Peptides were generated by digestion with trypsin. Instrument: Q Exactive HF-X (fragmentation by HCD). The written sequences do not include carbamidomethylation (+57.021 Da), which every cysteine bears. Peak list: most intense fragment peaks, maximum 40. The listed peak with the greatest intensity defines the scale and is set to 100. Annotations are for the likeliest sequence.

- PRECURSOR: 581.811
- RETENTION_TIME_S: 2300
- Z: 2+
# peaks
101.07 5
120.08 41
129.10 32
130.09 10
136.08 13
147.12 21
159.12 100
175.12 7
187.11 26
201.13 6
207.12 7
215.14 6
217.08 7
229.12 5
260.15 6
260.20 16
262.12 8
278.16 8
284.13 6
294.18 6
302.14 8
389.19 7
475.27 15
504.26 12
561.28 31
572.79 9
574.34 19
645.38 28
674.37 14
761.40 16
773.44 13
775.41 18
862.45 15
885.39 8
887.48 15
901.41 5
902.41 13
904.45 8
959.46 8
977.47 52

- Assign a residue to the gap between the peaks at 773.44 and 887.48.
  The residue matching the gap of 114.04 is asparagine (N), residue mass 114.04.

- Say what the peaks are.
  - 175.12: y1
- 475.27: y4
- 574.34: y5
- 645.38: y6
- 773.44: y7
- 887.48: y8
- 101.07: a2
- 120.08: imm(F)

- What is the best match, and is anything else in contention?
  GAFNQAVNSVR (secure)